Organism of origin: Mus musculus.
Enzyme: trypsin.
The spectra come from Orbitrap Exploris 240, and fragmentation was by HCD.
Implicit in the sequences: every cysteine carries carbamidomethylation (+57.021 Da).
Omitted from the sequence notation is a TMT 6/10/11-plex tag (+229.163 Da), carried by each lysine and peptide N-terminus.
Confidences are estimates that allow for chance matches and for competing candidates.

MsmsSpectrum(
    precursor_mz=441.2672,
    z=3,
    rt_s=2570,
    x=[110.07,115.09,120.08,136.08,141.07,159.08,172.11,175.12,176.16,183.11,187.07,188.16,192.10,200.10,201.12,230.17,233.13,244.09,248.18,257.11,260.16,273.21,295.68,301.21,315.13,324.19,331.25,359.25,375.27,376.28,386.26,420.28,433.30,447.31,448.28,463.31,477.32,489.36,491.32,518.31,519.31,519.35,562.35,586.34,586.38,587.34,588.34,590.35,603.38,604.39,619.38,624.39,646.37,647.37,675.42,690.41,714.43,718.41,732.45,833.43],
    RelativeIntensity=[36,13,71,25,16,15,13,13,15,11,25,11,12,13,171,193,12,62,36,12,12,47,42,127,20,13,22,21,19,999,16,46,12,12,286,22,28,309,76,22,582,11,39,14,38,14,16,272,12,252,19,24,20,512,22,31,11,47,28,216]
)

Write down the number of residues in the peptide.
It has 9 residues.

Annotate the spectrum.
376.28 [y1], 519.31 [b3], 647.37 [b5], 489.36 [y2], 448.28 [b2], 590.35 [b4], 604.39 [y3], 833.43 [b7], 230.17 [whole tag], 301.21 [b1], 491.32 [a3], 120.08 [immonium F], 244.09 [int(GAD)], 718.41 [b6], 273.21 [a1], 420.28 [a2], 562.35 [a4], 586.38 [y3-H2O], 690.41 [a6], 732.45 [y5], 187.07 [int(AD)], 675.42 [y4], 359.25 [y1-NH3], 315.13 [int(AGAD)], 619.38 [a5], 159.08 [int(AD-CO)], 200.10 [int(AAG)], 714.43 [y5-H2O]

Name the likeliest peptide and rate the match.
1. AFAAGADIK: 99%